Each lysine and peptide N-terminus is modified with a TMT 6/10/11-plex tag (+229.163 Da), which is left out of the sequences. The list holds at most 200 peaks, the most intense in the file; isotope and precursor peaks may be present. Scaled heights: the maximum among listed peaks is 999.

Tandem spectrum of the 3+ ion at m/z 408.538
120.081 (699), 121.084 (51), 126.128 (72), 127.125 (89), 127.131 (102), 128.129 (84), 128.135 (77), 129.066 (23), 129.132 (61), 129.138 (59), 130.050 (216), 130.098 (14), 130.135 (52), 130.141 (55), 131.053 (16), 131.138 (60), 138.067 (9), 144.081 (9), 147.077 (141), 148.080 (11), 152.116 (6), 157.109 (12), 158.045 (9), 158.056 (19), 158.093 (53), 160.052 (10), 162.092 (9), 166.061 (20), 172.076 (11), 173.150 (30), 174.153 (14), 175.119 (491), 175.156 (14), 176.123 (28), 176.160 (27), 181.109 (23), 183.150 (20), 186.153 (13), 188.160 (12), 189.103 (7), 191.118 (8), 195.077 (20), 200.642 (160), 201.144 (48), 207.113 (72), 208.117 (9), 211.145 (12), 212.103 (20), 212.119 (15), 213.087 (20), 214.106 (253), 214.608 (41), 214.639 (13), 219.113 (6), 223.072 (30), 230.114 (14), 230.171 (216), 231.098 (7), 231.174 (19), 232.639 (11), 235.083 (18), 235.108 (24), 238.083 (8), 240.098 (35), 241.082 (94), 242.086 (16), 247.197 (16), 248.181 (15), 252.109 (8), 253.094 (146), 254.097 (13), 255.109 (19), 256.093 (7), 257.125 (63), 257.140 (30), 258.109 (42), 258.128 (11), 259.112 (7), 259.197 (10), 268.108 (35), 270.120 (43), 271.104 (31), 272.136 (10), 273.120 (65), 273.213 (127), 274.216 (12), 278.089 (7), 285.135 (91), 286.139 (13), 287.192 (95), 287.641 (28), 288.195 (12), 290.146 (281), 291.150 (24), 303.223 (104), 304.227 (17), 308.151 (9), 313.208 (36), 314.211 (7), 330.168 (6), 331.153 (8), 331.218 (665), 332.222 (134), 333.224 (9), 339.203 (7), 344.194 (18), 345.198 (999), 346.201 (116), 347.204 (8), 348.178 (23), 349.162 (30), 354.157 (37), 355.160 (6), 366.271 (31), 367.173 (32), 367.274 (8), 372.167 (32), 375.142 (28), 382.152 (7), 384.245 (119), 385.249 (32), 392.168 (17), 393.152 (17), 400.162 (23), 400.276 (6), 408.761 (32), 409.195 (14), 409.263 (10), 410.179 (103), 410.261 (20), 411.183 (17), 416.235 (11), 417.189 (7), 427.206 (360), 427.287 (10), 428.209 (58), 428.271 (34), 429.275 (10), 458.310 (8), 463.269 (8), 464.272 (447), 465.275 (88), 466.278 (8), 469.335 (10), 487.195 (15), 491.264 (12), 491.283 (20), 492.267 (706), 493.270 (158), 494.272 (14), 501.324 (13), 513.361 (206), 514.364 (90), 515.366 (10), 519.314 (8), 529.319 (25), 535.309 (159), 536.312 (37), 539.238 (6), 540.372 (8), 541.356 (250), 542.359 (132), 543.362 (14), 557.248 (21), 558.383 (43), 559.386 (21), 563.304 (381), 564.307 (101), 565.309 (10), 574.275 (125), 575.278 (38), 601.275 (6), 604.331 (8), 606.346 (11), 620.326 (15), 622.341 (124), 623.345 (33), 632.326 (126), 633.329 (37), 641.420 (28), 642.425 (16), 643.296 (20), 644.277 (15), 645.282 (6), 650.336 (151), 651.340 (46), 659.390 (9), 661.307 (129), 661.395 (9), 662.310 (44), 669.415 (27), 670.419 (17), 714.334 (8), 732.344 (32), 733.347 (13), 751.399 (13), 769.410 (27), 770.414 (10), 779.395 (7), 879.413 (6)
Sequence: DFASFHDR (99%)
Modified residues: only the fixed ones
Chemical formula: C52[13C]4H79N14[15N]O16
Intensity explained: 66%
Cleavages seen: 7 of 7
Neutral mass: 1222.592 Da
Order not fixed by the main ion series: none
Fragment matches: 175.119 y1; 290.146 y2; 427.206 y3; 214.106 y3^2+; 574.275 y4; 287.641 y4^2+; 661.307 y5; 331.153 y5^2+; 732.344 y6; 879.413 y7; 345.198 b1; 492.267 b2; 563.304 b3; 650.336 b4; 157.109 y1-18; 158.093 y1-17; 272.136 y2-18; 273.120 y2-17; 409.195 y3-18; 410.179 y3-17; 557.248 y4-17; 643.296 y5-18; 644.277 y5-17; 714.334 y6-18; 632.326 b4-18; 779.395 b5-18; 464.272 a2; 535.309 a3; 622.341 a4; 191.118 int. FA-28; 207.113 int. SF-28; 219.113 int. FA; 235.108 int. SF; 253.094 int. HD; 257.140 int. FH-28; 285.135 int. FH; 354.157 int. SFH-18; 372.167 int. SFH; 400.162 int. FHD; 487.195 int. SFHD; 120.081 imm(F); 230.171 intact tag; 126.128 reporter ion; 127.125 reporter ion; 127.131 reporter ion; 128.129 reporter ion; 128.135 reporter ion; 129.132 reporter ion; 129.138 reporter ion; 130.135 reporter ion; 130.141 reporter ion; 131.138 reporter ion; 121.084 imm(F) iso1; 176.123 y1 iso1; 208.117 int. SF-28 iso1; 214.608 y3^2+ iso1; 231.174 intact tag iso1; 254.097 int. HD iso1; 286.139 int. FH iso1; 291.150 y2 iso1; 346.201 b1 iso1; 347.204 b1 iso2; 355.160 int. SFH-18 iso1; 411.183 y3-17 iso1; 428.209 y3 iso1; 465.275 a2 iso1; 466.278 a2 iso2; 493.270 b2 iso1; 494.272 b2 iso2; 536.312 a3 iso1; 564.307 b3 iso1; 565.309 b3 iso2; 575.278 y4 iso1; 623.345 a4 iso1; 633.329 b4-18 iso1; 645.282 y5-17 iso1; 651.340 b4 iso1; 662.310 y5 iso1; 733.347 y6 iso1

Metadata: The sample material stems from Drosophila melanogaster. Digestion of the proteins employed trypsin. Instrument: Orbitrap Fusion, HCD.